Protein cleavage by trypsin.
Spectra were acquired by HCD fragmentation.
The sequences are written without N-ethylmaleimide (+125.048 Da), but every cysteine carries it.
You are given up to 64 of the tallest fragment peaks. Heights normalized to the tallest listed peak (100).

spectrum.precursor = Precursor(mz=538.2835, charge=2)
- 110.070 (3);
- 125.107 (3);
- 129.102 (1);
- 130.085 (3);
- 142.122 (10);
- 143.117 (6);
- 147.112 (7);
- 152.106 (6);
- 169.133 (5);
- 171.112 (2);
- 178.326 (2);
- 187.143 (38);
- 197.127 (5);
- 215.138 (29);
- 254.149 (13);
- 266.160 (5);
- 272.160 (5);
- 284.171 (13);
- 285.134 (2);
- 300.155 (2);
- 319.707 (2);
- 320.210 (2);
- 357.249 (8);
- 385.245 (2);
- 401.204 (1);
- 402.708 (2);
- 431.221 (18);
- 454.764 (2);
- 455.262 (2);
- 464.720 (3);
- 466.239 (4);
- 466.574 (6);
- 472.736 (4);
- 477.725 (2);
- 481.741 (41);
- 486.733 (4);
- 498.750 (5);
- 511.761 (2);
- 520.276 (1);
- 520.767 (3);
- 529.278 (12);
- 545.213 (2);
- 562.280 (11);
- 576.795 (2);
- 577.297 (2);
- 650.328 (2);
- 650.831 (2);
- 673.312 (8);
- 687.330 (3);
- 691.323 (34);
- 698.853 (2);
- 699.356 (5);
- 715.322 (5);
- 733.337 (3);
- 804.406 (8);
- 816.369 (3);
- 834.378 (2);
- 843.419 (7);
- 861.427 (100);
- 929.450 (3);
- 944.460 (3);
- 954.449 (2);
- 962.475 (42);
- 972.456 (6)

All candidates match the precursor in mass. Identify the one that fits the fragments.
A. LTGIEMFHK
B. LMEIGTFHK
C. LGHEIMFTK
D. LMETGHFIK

The peptide is LTGIEMFHK (A).

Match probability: 99%
Explained peaks: 110.070 immonium H; 129.102 y1-H2O; 130.085 y1-NH3; 143.117 int GI-CO; 147.112 y1; 171.112 int GI; 187.143 a2; 197.127 b2-H2O; 215.138 b2; 254.149 b3-H2O; 266.160 y2-H2O; 272.160 b3; 284.171 y2; 285.134 int FH; 300.155 int GIE; 357.249 a4; 385.245 b4; 401.204 int TGIE; 402.708 y6^2+; 431.221 y7^2+; 472.736 y8-H2O^2+; 481.741 y8^2+; 529.278 p-H2O^2+; 545.213 int EMFH; 562.280 y4; 673.312 y5-H2O; 691.323 y5; 804.406 y6; 843.419 y7-H2O; 861.427 y7; 929.450 b8; 944.460 y8-H2O; 962.475 y8